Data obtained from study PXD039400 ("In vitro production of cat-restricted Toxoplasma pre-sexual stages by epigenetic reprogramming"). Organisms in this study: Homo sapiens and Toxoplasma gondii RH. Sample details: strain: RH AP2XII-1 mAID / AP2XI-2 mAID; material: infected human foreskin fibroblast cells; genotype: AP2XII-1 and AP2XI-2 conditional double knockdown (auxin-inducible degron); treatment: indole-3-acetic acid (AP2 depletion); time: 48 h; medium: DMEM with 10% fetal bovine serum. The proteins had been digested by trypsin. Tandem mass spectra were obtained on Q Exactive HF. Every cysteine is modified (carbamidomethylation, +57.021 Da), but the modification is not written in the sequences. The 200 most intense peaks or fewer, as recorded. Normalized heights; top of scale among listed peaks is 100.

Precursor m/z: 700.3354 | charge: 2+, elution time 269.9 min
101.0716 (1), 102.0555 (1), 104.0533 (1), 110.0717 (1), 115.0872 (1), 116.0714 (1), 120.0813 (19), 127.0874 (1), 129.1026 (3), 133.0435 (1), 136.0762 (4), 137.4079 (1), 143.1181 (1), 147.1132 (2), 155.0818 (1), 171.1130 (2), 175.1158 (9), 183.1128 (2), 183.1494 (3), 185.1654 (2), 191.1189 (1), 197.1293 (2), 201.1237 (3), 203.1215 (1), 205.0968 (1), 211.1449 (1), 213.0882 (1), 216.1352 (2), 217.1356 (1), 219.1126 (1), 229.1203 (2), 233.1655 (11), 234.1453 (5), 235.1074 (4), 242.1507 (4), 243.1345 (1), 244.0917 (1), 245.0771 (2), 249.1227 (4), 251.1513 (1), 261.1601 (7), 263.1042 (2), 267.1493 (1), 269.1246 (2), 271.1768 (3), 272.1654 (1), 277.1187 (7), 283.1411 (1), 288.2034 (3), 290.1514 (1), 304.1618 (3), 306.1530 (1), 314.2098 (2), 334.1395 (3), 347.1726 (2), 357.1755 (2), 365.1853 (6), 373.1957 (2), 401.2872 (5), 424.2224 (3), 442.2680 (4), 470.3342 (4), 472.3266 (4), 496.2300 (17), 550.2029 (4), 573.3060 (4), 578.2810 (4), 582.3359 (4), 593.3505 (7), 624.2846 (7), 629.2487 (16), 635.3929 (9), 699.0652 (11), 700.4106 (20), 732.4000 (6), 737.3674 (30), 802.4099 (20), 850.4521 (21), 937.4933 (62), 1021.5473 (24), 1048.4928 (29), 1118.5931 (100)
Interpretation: ADFESLLQMMSK (very strong, 99%)
Mods: none
Chemical formula: C60H98N14O20S2
Calculated mass: 1398.6523 Da
Backbone bonds with an ion: 9 of 11
Observed mass: 1398.656 Da
Residues whose order the peaks leave open: A1-F3
Fragment assignments:
immonium Q 101.07
immonium E 102.06
immonium M 104.05
immonium F 120.08
y_1-H2O 129.10
y_1 147.11
y_2-H2O 216.14
y_2 234.15
int(SLL) 314.21
b_3 334.14
y_3-H2O 347.17
y_3 365.19
int(SLLQ) 442.27
y_4 496.23
y_5 624.28
y_6 737.37
y_7 850.45
y_8 937.49